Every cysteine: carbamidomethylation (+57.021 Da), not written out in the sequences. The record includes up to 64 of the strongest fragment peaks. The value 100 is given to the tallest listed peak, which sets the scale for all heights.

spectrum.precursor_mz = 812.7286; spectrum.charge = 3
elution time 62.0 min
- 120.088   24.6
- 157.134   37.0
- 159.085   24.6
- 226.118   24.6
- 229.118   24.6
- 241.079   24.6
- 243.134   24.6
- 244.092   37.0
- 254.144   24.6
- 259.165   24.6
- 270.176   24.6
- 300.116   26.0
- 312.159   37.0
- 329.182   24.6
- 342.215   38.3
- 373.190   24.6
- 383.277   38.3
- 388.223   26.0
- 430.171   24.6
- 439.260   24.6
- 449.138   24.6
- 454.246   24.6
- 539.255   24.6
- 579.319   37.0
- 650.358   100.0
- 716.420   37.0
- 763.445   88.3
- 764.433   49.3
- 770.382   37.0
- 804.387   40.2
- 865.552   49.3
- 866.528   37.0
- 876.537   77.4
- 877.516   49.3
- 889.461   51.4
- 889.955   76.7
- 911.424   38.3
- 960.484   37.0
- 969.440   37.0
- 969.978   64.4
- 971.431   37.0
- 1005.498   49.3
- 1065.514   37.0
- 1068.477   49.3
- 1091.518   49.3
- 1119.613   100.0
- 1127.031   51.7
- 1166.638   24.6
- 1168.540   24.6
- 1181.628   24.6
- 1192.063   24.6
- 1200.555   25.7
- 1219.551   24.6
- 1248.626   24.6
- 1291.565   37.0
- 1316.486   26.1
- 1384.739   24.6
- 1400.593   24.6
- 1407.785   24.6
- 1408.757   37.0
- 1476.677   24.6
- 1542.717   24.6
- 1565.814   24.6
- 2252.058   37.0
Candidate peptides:
  AIADQCPDSACKQDLLAYLQR	0.90
Modifications: only the fixed ones
Chemical formula: C102H166N30O35S2
Theoretical neutral mass: 2435.1573 Da
Precursor mass error: +2.7 ppm
Cleavages seen: 8 of 20
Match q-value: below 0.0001
Measured neutral mass: 2435.164 Da
Marked peaks: y(4) (579.319) | y(5) (650.358) | y(6) (763.445) | y(7) (876.537) | y(9) (1119.613) | y(13) (1565.814) | y(15)++ (889.461) | y(19) (2252.058) | a(2) (157.134)

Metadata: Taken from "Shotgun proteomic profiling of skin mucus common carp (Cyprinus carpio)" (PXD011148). This one is from Cyprinus carpio. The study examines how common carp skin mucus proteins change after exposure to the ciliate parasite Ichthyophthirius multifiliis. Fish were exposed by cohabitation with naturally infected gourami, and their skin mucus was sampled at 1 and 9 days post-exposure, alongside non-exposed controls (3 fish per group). Sample details: material: skin mucus; treatment: Ichthyophthirius multifiliis exposure by cohabitation; time: 9 days post-exposure; group: exposed 9 days. Digestion was done with trypsin. Spectra from TripleTOF 5600.